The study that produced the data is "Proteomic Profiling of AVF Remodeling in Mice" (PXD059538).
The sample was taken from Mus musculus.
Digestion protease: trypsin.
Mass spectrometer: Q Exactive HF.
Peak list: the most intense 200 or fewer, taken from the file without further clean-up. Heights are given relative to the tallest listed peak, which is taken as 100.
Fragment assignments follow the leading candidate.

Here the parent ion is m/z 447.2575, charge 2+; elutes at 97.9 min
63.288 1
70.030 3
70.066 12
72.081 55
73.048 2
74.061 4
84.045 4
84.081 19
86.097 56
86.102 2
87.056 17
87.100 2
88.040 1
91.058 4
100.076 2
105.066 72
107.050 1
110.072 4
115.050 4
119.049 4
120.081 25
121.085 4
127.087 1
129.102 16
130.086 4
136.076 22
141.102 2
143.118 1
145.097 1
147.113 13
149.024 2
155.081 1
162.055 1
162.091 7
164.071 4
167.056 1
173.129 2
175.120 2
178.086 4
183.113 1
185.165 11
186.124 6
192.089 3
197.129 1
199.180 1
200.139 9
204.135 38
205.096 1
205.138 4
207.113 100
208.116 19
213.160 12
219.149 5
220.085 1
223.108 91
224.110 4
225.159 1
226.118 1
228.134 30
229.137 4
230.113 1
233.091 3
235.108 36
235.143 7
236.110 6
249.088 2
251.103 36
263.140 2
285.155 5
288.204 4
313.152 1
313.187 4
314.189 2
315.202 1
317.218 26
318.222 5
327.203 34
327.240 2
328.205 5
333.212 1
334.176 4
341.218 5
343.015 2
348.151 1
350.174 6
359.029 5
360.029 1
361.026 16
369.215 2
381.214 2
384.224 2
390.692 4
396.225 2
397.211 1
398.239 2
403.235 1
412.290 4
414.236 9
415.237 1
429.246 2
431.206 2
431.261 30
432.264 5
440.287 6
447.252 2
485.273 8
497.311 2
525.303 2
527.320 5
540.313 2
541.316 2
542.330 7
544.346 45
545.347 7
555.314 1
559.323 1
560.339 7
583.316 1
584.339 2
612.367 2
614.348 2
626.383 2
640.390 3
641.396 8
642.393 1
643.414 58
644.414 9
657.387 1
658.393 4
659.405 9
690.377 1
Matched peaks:
  147.113 y1 +K
  204.135 y2 +G
  228.134 b2 +VQ
  327.203 b3 +V
  414.236 b4 +S
  527.320 b5 +L
  690.377 b6 +Y
  129.102 y1-H2O
  130.086 y1-NH3
  186.124 y2-H2O
  350.174 y3-NH3
  396.225 b4-H2O
  397.211 b4-NH3
  200.139 a2
  334.176 int LYG
  72.081 immonium V
  84.045 immonium Q-NH3
  84.081 immonium K-NH3
  86.097 immonium L/I
  136.076 immonium Y
  87.100 immonium L/I 13C
  205.138 y2 13C
  229.137 b2 13C
  328.205 b3 13C
  415.237 b4 13C
Hits:
  VQVSLYGK [fairly confident, 85%]
Modifications: none
Share of listed intensity explained: 29%
Protein: Protein patched homolog 2 (Ptch2, O35595)
Protein positions: 145-152
Neutral mass: 892.500 Da